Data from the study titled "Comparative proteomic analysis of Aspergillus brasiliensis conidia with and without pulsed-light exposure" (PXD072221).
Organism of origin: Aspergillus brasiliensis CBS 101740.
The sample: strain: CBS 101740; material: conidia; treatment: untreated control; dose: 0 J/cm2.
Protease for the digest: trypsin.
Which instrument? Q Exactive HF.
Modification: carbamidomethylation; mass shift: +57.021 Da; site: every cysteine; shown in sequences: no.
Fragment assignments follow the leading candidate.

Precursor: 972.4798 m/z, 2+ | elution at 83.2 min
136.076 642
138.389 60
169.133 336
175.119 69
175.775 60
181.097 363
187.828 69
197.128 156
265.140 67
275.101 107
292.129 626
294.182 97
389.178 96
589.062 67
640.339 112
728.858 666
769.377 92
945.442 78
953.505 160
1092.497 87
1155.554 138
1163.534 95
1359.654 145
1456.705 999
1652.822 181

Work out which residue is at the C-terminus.
Lysine, symbol K.

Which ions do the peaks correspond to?
ion	m/z
immonium Y	136.076
int. PV-CO	169.133
int. PV	197.128
b2-NH3	275.101
b2	292.129
y2	294.182
b3	389.178
y5	640.339
y13++	728.858
y6	769.377
y8	953.505
y10	1155.554
y12	1359.654
y13	1456.705
y15	1652.822

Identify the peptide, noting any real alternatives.
YQPVPGFSDALEQFAFK
Reliability: very high, 99%
Lower-ranked matches: none in contention